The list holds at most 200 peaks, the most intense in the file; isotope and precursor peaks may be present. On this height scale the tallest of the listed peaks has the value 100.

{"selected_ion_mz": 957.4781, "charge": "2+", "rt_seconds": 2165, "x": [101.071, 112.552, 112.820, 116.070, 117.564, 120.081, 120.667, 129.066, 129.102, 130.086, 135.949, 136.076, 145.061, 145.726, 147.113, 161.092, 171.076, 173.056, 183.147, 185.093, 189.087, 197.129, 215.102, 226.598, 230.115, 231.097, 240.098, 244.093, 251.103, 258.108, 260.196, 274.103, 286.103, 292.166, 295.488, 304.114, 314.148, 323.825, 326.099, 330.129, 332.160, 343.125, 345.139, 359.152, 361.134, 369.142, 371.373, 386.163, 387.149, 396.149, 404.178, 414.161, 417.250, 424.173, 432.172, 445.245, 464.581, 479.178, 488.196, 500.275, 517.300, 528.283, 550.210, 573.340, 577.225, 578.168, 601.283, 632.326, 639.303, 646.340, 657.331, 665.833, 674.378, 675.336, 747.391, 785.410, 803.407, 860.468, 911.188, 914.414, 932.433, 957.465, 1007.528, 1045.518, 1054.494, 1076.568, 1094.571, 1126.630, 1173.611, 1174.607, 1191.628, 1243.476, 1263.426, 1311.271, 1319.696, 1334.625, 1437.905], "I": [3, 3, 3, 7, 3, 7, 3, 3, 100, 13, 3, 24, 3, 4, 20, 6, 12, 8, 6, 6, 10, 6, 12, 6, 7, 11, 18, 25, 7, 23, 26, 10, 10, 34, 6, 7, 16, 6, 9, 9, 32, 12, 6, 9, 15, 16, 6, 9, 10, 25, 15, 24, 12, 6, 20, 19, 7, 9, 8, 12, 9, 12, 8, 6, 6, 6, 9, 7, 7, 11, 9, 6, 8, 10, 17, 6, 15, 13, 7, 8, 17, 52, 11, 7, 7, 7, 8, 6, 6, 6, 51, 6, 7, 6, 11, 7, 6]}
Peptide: STDGAYKPSFLTEQELK, almost certain
Modified residues: none; Molecular formula: C85H132N20O30; Calculated monoisotopic mass: 1912.9418 Da; Share of listed intensity explained: 56%; Bond coverage: 14 of 16; Residues the ladder does not order: S1-T2, Q14-E15
Peak assignments: [(101.071, "Imm-Q"), (120.081, "Imm-F"), (129.102, "y1-H2O"), (130.086, "y1-NH3"), (136.076, "Imm-Y"), (147.113, "y1"), (161.092, "a2"), (171.076, "b2-H2O"), (189.087, "b2"), (244.093, "internal DGA"), (260.196, "y2"), (274.103, "internal TDG"), (286.103, "b3-H2O"), (304.114, "b3"), (314.148, "internal PSF-H2O"), (332.160, "internal PSF"), (343.125, "b4-H2O"), (345.139, "internal TDGA"), (361.134, "b4"), (369.142, "internal EQE-H2O"), (387.149, "internal EQE"), (404.178, "a5"), (414.161, "b5-H2O"), (432.172, "b5"), (445.245, "internal PSFL"), (488.196, "internal TEQE"), (500.275, "y4-NH3"), (517.300, "y4"), (577.225, "b6-H2O"), (646.340, "y5"), (675.336, "internal PSFLTE"), (747.391, "y6"), (860.468, "y7"), (1007.528, "y8"), (1054.494, "b10"), (1076.568, "y9-H2O"), (1094.571, "y9"), (1173.611, "y10-H2O"), (1174.607, "y10-H2O M+1"), (1191.628, "y10"), (1319.696, "y11")]

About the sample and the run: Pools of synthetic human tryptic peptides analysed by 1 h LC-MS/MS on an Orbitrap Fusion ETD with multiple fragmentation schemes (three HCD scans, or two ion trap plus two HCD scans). Sample conditions: run type: standard. Method used for fragmentation: HCD. The sample consists of synthetic peptides.